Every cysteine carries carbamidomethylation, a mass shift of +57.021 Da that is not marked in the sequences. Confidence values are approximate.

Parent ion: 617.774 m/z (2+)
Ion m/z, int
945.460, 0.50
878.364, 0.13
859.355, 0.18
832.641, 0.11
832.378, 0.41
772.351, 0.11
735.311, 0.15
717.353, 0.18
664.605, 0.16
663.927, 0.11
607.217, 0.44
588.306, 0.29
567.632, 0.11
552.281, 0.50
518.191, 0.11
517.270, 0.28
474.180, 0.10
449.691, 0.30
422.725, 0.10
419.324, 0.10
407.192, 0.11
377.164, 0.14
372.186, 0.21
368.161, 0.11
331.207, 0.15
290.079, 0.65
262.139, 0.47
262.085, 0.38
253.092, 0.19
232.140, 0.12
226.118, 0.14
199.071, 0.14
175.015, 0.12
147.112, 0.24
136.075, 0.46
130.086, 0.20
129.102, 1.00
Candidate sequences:
1. CELDEAGEVGR | 0.99
Modifications: only the fixed ones | Chemical formula: C48H79N15O21S | Monoisotopic mass: 1233.5296 Da | Explained intensity: 33% | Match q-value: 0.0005 | Precursor neutral mass: 1233.533 Da | Stretches of unproven order: C1-E2, G7-E8, G10-R11
Peak annotations: 232.14 is y2; 262.09 is a2; 290.08 is b2; 331.21 is y3; 517.27 is y5; 518.19 is b4; 588.31 is y6; 717.35 is y7; 832.38 is y8; 945.46 is y9

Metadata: Proteins were cut into peptides with trypsin. Run on Orbitrap Fusion Lumos, fragmented with HCD.